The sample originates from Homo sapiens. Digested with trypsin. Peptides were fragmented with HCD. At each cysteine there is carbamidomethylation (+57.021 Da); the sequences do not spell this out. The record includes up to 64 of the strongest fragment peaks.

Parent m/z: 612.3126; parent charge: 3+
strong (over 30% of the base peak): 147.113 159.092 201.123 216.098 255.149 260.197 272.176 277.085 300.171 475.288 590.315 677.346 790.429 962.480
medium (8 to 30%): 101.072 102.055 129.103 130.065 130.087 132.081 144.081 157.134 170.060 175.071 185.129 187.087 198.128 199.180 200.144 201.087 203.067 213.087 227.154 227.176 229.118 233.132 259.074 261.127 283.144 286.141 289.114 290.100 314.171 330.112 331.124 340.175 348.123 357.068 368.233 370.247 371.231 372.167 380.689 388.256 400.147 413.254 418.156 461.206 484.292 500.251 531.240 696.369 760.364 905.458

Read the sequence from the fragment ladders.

The precursor at m/z 612.3126 with charge 3+ has a neutral mass of 1833.916 Da.

In the y series, reading runs from the C-terminus and begins at water plus a proton (19.018):
y1 147.113: +128.095 = K
y2 260.197: +113.084 = L/I
y3 388.256: +128.059 = Q
y4 475.288: +87.032 = S
y5 590.315: +115.027 = D
y6 677.346: +87.031 = S
y7 790.429: +113.083 = L/I
y8 905.458: +115.029 = D
y9 962.480: +57.022 = G
From the final y ion to the full peptide (MH+): 872.44 = a gap that this step does not resolve

Beginning at a proton (1.007), read the b ions from the N-terminus:
b2 300.171: +299.164 = maybe L/I + W; order not shown
b3 413.254: +113.083 = L/I
b4 484.292: +71.038 = A
b6 760.364: +276.072 = maybe E + M(+15.99); order not shown

The complement of y 962.480 lies 113.09 from b 760.364: L/I

Reading, N- to C-terminus: [299.164]LA[276.072]LGDLSDSQLK (unresolved stretches are given as masses). Leu and Ile weigh the same, so both are written L.

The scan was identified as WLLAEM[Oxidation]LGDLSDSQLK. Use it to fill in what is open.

Gap 299.164 -> WL (299.163)
Gap 276.072 -> EM[Oxidation] (276.078)
Calculated mass 1833.918 Da; observed 1833.916 Da.

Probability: 0.99
Marked peaks:
677.346  y6
272.176  a2
159.092  imm W
475.288  y4
300.171  b2
260.197  y2
590.315  y5
962.480  y9
790.429  y7
216.098  int SQ
147.113  y1
201.123  int LS
277.085  int EM[Oxidation]
348.123  int AEM[Oxidation]
203.067  int SD
905.458  y8
129.103  y1-H2O
130.087  y1-NH3
413.254  b3
101.072  imm Q
185.129  int LA
330.112  int AEM[Oxidation]-H2O
760.364  b6
286.141  int LGD
418.156  int SDSQ
259.074  int EM[Oxidation]-H2O
461.206  int LAEM[Oxidation]
314.171  int LAE
371.231  y3-NH3
157.134  int LA-CO
233.132  int M[Oxidation]L-CO
261.127  int M[Oxidation]L
229.118  int DL
484.292  b4
370.247  y3-H2O
331.124  int DSQ
696.369  b6-CH4SO
201.087  int AE
199.180  int LL-CO
227.176  int LL
290.100  int SDS
102.055  imm E
388.256  y3
175.071  int SD-CO